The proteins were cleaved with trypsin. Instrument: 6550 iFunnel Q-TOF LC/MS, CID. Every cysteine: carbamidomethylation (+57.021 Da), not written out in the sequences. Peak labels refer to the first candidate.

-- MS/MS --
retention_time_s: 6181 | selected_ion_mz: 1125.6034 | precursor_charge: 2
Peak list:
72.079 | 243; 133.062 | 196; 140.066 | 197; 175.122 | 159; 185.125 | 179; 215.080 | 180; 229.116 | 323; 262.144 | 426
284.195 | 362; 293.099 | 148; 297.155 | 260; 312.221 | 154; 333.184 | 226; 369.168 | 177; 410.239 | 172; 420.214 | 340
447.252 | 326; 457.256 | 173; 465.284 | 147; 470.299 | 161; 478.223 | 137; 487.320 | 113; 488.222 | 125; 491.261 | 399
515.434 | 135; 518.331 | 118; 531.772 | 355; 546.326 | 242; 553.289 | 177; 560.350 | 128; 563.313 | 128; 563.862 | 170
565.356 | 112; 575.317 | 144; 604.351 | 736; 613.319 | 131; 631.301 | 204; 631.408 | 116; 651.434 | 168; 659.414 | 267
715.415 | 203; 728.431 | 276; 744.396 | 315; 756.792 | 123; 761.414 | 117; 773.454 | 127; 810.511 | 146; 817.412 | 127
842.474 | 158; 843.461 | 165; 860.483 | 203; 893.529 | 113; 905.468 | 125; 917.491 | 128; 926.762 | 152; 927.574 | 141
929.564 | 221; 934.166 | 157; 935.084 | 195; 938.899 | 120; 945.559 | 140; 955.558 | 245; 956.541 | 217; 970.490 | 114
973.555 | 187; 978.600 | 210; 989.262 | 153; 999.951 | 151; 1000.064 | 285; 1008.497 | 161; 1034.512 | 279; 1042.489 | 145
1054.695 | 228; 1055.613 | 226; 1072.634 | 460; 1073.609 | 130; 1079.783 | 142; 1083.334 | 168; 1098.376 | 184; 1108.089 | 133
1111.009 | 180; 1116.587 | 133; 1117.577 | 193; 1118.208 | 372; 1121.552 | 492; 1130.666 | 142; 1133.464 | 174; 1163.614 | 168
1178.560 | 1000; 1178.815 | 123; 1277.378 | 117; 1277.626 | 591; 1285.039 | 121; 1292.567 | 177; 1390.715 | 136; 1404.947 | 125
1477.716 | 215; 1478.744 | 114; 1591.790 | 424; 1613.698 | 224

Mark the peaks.
1178.560	y12
604.351	y6
1277.626	y13
1121.552	y11
1072.634	b10
1591.790	y16
491.261	y5
284.195	VLA internal
420.214	y4
1034.512	y10
659.414	b6
955.558	b9-H2O
72.079	V immonium
546.326	b5
333.184	y3
1055.613	b10-NH3
956.541	b9-NH3
860.483	b8
973.555	b9
843.461	b8-NH3
175.122	y1
842.474	b8-H2O
1390.715	y14
1116.587	prec-H2O++
773.454	b7
905.468	y9
518.331	a5

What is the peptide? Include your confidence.
VVLAYLNSLVGSESDVLASASR [confident, 99%]